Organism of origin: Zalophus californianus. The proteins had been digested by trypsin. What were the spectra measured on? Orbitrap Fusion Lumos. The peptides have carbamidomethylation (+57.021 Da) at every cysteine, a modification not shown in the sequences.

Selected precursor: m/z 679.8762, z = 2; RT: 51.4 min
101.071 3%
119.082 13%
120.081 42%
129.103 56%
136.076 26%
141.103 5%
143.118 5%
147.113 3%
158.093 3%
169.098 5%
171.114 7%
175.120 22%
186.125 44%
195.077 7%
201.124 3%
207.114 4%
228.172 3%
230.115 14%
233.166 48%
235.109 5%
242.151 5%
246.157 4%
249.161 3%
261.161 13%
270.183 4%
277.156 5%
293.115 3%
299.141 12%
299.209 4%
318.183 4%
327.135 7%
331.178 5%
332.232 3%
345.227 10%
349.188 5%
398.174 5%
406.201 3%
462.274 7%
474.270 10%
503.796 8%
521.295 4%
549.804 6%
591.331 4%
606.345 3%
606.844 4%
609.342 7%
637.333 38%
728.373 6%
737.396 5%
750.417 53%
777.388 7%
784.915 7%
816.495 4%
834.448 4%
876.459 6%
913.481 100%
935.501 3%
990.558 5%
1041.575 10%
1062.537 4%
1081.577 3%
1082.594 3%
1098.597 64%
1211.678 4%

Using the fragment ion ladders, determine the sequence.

The precursor at m/z 679.8762 with charge 2+ has a neutral mass of 1357.738 Da.

Reading from the C-terminal end, the y series starts at water plus a proton (19.018):
y1 175.120: +156.102 = R
y2 246.157: +71.037 = A
y3 345.227: +99.070 = V
y4 474.270: +129.043 = E
y5 637.333: +163.063 = Y
y6 750.417: +113.084 = L/I
y7 913.481: +163.064 = Y
y8 1041.575: +128.094 = K
y9 1098.597: +57.022 = G
y10 1211.678: +113.081 = L/I
Last y -> MH+ (whole peptide): 147.07 = F

b ions in order from the N-terminus, measured from a proton (1.007):
b2 261.161: +260.154 = a gap that fits F + L/I (order open)
b3 318.183: +57.022 = G
b5 609.342: +291.159 = a gap that fits K + Y (order open)

We match the spectrum to FLGKYLYEVAR, calculated mass 1357.739 Da. The masses do not tell L from I, so that choice is not read from the ladders.

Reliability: near certain, 99%
Fragment ions: {"imm. F": 120.081, "imm. Y": 136.076, "LG-CO internal": 143.118, "y1-NH3": 158.093, "LG internal": 171.114, "y1": 175.120, "GK internal": 186.125, "a2": 233.166, "y2": 246.157, "YL-CO internal": 249.161, "b2": 261.161, "YL internal": 277.156, "YE internal": 293.115, "LGK internal": 299.209, "b3": 318.183, "y3": 345.227, "GKY internal": 349.188, "LYE internal": 406.201, "LGKY internal": 462.274, "y4": 474.270, "y8++": 521.295, "y9++": 549.804, "b5-H2O": 591.331, "y10++": 606.345, "y10++ M+1": 606.844, "b5": 609.342, "y5": 637.333, "y6": 750.417, "y7": 913.481, "y8": 1041.575, "y9-NH3": 1081.577, "y9": 1098.597, "y10": 1211.678}